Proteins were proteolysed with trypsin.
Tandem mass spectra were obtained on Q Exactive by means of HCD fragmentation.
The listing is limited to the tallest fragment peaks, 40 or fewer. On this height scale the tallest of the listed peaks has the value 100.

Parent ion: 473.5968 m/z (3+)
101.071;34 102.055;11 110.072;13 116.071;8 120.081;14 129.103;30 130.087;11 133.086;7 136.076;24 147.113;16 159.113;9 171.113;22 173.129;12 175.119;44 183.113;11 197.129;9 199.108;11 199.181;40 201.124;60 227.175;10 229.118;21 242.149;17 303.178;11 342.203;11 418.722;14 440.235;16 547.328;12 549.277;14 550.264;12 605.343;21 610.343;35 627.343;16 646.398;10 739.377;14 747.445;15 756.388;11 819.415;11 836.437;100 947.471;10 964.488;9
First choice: ILDIQPEGLHQR (0.99)
Modifications: none
Calculated monoisotopic mass: 1417.7678 Da
Precursor neutral mass: 1417.769 Da
Order taken from the database: P6-E7, G8-L9
What each peak is:
101.071;34 [Q immonium] 102.055;11 [E immonium] 110.072;13 [H immonium] 116.071;8 [n/a] 120.081;14 [n/a] 129.103;30 [n/a] 130.087;11 [n/a] 133.086;7 [n/a] 136.076;24 [n/a] 147.113;16 [n/a] 159.113;9 [n/a] 171.113;22 [int. GL] 173.129;12 [n/a] 175.119;44 [y_1] 183.113;11 [n/a] 197.129;9 [n/a] 199.108;11 [n/a] 199.181;40 [a_2] 201.124;60 [int. LD-CO] 227.175;10 [b_2] 229.118;21 [int. LD] 242.149;17 [int. IQ] 303.178;11 [y_2] 342.203;11 [b_3] 418.722;14 [y_7++] 440.235;16 [y_3] 547.328;12 [n/a] 549.277;14 [n/a] 550.264;12 [n/a] 605.343;21 [n/a] 610.343;35 [y_5] 627.343;16 [n/a] 646.398;10 [n/a] 739.377;14 [n/a] 747.445;15 [n/a] 756.388;11 [n/a] 819.415;11 [y_7-NH3] 836.437;100 [y_7] 947.471;10 [y_8-NH3] 964.488;9 [y_8]